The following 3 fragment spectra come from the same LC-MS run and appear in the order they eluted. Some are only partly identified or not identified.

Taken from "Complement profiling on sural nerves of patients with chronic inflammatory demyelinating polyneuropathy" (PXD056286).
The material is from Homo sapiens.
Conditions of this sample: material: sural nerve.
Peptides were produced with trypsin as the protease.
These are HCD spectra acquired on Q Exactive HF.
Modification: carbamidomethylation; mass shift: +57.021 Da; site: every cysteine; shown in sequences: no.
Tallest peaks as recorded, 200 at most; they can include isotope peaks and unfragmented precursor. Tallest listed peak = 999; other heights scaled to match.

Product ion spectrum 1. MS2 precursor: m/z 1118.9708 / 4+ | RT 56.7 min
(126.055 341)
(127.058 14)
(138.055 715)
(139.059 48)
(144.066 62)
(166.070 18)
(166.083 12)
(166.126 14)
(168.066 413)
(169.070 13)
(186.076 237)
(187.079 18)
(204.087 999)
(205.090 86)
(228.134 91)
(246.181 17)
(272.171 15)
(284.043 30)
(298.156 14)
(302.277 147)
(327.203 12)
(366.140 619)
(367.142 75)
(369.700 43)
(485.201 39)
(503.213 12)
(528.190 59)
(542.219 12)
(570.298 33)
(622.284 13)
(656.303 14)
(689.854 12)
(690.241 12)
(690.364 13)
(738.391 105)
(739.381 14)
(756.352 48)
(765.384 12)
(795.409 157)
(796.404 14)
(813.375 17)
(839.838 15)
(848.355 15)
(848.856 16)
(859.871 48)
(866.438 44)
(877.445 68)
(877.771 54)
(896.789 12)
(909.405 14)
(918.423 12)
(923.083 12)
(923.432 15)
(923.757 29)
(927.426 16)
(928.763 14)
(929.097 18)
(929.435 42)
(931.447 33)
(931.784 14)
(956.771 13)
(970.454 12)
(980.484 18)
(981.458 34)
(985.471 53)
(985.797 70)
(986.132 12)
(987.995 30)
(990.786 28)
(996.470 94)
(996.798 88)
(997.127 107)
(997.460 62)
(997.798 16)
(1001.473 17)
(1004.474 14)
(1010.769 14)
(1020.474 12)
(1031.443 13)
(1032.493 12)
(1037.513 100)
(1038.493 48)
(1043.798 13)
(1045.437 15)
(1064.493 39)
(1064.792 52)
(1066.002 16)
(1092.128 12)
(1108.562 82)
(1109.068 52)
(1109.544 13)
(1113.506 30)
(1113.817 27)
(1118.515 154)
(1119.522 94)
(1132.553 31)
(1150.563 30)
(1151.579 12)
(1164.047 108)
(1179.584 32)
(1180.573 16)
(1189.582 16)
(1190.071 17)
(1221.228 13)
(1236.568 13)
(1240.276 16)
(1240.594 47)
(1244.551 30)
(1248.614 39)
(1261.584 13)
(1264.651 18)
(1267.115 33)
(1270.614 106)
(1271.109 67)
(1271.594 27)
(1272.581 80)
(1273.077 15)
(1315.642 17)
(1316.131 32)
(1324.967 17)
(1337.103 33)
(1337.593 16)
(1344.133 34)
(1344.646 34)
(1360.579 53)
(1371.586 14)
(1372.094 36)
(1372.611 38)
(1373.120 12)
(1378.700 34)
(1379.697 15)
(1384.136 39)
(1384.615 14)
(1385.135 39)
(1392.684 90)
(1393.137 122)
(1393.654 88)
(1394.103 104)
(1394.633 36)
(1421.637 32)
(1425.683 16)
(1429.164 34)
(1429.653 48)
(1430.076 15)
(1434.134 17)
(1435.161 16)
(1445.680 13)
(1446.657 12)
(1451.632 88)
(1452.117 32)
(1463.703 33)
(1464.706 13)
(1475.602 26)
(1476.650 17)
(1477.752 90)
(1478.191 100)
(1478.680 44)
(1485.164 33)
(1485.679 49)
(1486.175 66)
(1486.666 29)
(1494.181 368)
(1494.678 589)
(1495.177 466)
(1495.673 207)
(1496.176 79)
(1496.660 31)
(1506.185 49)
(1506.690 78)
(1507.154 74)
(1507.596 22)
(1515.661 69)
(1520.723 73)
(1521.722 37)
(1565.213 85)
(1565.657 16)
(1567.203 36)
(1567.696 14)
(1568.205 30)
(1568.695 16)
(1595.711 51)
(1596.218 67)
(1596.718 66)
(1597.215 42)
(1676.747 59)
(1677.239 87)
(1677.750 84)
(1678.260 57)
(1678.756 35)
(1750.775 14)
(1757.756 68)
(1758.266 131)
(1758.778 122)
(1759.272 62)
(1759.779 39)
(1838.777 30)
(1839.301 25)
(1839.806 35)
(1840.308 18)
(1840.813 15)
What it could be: unassigned

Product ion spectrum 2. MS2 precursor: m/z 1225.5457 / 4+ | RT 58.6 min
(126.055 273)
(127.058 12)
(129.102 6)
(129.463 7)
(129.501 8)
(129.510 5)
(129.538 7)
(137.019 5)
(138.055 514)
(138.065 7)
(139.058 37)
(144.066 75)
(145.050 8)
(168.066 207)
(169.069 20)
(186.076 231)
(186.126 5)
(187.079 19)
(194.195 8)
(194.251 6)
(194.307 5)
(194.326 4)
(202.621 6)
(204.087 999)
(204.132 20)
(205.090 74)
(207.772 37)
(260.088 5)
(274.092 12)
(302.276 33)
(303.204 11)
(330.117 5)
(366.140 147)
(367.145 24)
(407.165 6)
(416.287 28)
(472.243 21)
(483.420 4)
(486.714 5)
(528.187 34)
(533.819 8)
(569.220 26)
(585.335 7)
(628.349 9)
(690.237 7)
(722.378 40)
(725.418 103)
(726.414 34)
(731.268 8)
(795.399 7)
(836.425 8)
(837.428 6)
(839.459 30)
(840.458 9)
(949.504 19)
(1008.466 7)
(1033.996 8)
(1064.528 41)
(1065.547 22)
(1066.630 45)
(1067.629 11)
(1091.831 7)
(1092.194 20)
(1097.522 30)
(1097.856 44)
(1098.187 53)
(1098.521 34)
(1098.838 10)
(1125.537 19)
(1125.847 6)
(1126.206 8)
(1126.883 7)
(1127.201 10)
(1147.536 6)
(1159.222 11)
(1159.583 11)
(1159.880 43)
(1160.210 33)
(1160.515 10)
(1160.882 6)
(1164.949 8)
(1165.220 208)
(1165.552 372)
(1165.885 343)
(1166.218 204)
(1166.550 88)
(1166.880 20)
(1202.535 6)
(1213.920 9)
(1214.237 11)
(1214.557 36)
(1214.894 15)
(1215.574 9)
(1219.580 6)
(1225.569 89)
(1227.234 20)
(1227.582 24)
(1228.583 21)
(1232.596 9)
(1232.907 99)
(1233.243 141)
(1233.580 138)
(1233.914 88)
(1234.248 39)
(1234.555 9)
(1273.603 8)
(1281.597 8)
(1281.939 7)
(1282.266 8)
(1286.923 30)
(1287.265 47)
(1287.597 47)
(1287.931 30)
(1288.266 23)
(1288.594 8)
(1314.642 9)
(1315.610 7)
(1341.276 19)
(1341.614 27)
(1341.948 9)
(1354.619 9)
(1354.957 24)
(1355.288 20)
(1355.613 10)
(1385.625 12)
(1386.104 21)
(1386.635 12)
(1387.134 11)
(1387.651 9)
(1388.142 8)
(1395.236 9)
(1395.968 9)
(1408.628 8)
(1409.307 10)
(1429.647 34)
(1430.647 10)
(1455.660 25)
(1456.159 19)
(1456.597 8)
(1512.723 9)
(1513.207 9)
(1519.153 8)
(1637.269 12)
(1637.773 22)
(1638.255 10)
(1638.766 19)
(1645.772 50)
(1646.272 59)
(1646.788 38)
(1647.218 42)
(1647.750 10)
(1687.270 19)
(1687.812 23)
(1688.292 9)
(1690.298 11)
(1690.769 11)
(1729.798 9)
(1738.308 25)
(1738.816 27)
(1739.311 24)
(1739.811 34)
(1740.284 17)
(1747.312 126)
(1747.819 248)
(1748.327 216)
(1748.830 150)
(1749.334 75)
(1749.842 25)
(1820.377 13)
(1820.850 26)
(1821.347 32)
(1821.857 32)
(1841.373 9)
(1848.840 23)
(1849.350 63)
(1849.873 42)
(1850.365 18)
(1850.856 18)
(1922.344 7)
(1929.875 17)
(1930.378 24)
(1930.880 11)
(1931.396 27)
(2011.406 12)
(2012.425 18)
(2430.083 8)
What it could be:
1. DGSIVIHNLDYSDN(+1606.59)GTFTCDVKNPPDIVGK via the M+2 peak (prob. 90%)
Modifications: an N-glycan of composition HexNAc4Hex4Fuc1 on N14 | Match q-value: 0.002 | Protein: Myelin protein P0 (MPZ, P25189)
Explained peaks: 129.102 y1-H2O, 138.055 oxonium HexNAc fragment, 139.058 oxonium HexNAc fragment iso1, 144.066 oxonium HexNAc fragment, 168.066 oxonium HexNAc-2H2O, 169.069 oxonium HexNAc-2H2O iso1, 186.076 oxonium HexNAc-H2O, 187.079 oxonium HexNAc-H2O iso1, 204.087 oxonium HexNAc, 204.132 y2, 205.090 oxonium HexNAc iso1, 303.204 y3, 366.140 oxonium HexHexNAc, 367.145 oxonium HexHexNAc iso1, 416.287 y4, 472.243 b5, 528.187 oxonium Hex2HexNAc, 722.378 b7, 725.418 y7, 839.459 y8, 840.458 y8 iso1, 949.504 b9, 1064.528 b10, 1066.630 y10, 1067.629 y10 iso1, 1097.522 Y0^3, 1097.856 Y0^3 iso1, 1098.187 Y0^3 iso2, 1098.521 Y0^3 iso3, 1165.220 Y1^3, 1165.552 Y1^3 iso1, 1165.885 Y1^3 iso2, 1166.218 Y1^3 iso3, 1232.907 Y2^3, 1233.243 Y2^3 iso1, 1233.580 Y2^3 iso2, 1233.914 Y2^3 iso3, 1286.923 Y3^3, 1287.265 Y3^3 iso1, 1287.597 Y3^3 iso2, 1287.931 Y3^3 iso3, 1429.647 b13, 1430.647 b13 iso1, 1645.772 Y0^2, 1646.272 Y0^2 iso1, 1646.788 Y0^2 iso2, 1747.312 Y1^2, 1747.819 Y1^2 iso1, 1748.327 Y1^2 iso2, 1748.830 Y1^2 iso3, 1820.377 Y1+Fuc^2, 1820.850 a17, 1821.857 a17 iso1, 1848.840 b17, 1929.875 Y3^2, 1930.378 Y3^2 iso1, 1930.880 Y3^2 iso2, 1931.396 Y3^2 iso3

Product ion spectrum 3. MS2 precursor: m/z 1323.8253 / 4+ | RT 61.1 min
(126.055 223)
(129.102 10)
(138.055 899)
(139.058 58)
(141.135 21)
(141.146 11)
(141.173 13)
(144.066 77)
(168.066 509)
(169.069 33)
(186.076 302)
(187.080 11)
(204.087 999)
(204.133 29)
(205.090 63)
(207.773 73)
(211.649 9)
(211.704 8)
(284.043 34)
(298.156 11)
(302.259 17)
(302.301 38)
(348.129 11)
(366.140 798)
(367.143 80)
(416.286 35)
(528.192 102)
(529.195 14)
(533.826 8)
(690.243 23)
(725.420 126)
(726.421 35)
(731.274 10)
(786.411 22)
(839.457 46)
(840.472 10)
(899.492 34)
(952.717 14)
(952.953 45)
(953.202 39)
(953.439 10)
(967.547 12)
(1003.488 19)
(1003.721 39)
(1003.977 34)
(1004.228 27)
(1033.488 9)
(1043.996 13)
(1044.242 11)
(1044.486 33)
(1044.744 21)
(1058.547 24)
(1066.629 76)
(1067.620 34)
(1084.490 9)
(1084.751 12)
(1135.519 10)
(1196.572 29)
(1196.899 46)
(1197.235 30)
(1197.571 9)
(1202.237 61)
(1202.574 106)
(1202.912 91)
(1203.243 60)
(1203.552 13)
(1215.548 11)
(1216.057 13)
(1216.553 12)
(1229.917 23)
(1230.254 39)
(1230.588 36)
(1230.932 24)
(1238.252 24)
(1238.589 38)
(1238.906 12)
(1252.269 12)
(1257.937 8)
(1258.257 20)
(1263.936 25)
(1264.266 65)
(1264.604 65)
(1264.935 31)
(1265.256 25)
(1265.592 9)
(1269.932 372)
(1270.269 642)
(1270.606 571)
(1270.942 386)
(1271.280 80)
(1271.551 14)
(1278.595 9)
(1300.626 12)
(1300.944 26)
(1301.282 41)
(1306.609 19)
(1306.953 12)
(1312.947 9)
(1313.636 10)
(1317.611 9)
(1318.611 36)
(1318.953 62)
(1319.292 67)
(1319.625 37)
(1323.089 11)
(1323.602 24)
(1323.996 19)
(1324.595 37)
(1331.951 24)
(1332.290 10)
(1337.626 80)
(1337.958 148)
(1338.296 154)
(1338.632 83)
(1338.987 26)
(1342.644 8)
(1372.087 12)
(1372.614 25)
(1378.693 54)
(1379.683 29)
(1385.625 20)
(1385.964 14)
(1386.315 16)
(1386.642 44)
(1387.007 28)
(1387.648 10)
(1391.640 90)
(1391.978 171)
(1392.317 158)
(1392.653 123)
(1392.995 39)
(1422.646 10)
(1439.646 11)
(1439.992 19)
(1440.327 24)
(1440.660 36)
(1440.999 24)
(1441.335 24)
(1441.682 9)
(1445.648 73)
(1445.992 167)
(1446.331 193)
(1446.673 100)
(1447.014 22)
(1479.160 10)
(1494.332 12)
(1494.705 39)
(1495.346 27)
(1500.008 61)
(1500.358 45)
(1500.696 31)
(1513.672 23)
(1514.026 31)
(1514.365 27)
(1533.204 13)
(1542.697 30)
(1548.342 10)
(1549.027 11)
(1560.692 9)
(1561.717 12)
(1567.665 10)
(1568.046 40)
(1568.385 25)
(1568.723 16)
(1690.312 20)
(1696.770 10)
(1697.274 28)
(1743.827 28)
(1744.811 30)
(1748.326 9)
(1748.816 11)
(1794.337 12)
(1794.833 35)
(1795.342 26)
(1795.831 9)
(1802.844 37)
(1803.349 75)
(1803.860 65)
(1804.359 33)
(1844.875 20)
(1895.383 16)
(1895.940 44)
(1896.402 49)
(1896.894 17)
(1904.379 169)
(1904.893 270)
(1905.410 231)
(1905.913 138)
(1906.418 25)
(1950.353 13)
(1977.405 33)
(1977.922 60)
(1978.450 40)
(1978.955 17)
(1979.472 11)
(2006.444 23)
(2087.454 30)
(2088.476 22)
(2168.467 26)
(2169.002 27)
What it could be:
1. WKDGSIVIHNLDYSDNGTFTCDVKNPPDIVGK with an N-glycan of about 1687 Da, composition not settled, taking the precursor as the M+1 isotope peak (prob. 90%)
Explained peaks: 129.102 y1-H2O, 138.055 oxonium HexNAc fragment, 139.058 oxonium HexNAc fragment iso1, 144.066 oxonium HexNAc fragment, 168.066 oxonium HexNAc-2H2O, 169.069 oxonium HexNAc-2H2O iso1, 186.076 oxonium HexNAc-H2O, 187.080 oxonium HexNAc-H2O iso1, 204.087 oxonium HexNAc, 204.133 y2, 205.090 oxonium HexNAc iso1, 298.156 b2-NH3, 366.140 oxonium HexHexNAc, 367.143 oxonium HexHexNAc iso1, 416.286 y4, 528.192 oxonium Hex2HexNAc, 529.195 oxonium Hex2HexNAc iso1, 725.420 y7, 726.421 y7 iso1, 786.411 b7, 839.457 y8, 899.492 b8, 952.717 Y1^4, 967.547 y9, 1003.488 Y2^4, 1043.996 Y3^4, 1044.242 Y3^4 iso1, 1044.486 Y3^4 iso2, 1044.744 Y3^4 iso3, 1066.629 y10, 1202.237 Y0^3, 1202.574 Y0^3 iso1, 1202.912 Y0^3 iso2, 1203.243 Y0^3 iso3, 1203.552 b21-H2O^2, 1269.932 Y1^3, 1270.269 Y1^3 iso1, 1270.606 Y1^3 iso2, 1270.942 Y1^3 iso3, 1318.611 Y1+Fuc^3, 1318.953 Y1+Fuc^3 iso1, 1319.292 Y1+Fuc^3 iso2, 1319.625 Y1+Fuc^3 iso3, 1337.626 Y2^3, 1337.958 Y2^3 iso1, 1338.296 Y2^3 iso2, 1338.632 Y2^3 iso3, 1378.693 b12, 1391.640 Y3^3, 1391.978 Y3^3 iso1, 1392.317 Y3^3 iso2, 1392.653 Y3^3 iso3, 1445.648 Y4^3, 1445.992 Y4^3 iso1, 1446.331 Y4^3 iso2, 1446.673 Y4^3 iso3, 1743.827 b15, 1802.844 Y0^2, 1803.349 Y0^2 iso1, 1803.860 Y0^2 iso2, 1804.359 Y0^2 iso3, 1844.875 y17-NH3, 1904.379 Y1^2, 1904.893 Y1^2 iso1, 1905.410 Y1^2 iso2, 1905.913 Y1^2 iso3, 1977.405 Y1+Fuc^2, 1977.922 Y1+Fuc^2 iso1